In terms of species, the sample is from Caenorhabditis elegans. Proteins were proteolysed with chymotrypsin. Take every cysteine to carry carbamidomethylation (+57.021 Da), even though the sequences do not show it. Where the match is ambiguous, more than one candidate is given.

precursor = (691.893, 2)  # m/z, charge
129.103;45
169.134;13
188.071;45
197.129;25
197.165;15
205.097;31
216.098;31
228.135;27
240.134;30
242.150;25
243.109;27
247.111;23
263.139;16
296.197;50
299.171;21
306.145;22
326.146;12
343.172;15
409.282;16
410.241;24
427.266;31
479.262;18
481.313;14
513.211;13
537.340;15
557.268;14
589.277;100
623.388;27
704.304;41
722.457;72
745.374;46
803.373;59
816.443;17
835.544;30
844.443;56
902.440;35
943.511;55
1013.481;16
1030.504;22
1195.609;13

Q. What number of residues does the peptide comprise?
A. Number of residues: 12.

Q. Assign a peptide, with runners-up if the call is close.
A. KQGIPVVIQNTW
Confidence: 99%

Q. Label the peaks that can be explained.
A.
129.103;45 [?]
169.134;13 [?]
188.071;45 [?]
197.129;25 [?]
197.165;15 [?]
205.097;31 [y1+]
216.098;31 [?]
228.135;27 [?]
240.134;30 [b2-NH3+]
242.150;25 [?]
243.109;27 [?]
247.111;23 [?]
263.139;16 [?]
296.197;50 [internal PVV]
299.171;21 [internal QGI]
306.145;22 [y2+]
326.146;12 [?]
343.172;15 [?]
409.282;16 [internal IPVV]
410.241;24 [b4-NH3+]
427.266;31 [b4+]
479.262;18 [?]
481.313;14 [?]
513.211;13 [?]
537.340;15 [internal PVVIQ]
557.268;14 [?]
589.277;100 [?]
623.388;27 [b6+]
704.304;41 [?]
722.457;72 [b7+]
745.374;46 [?]
803.373;59 [?]
816.443;17 [?]
835.544;30 [b8+]
844.443;56 [?]
902.440;35 [?]
943.511;55 [?]
1013.481;16 [?]
1030.504;22 [?]
1195.609;13 [?]

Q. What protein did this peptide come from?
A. Myb-binding protein 1A-like protein (CELE_R02F2.7, Q21649), residues 144 to 155.

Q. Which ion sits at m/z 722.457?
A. m/z 722.457: b7+, the first 7 residues (KQGIPVV), charge 1+.

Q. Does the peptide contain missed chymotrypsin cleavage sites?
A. Zero.

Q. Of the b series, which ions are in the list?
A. b4, b6, b7 and b8.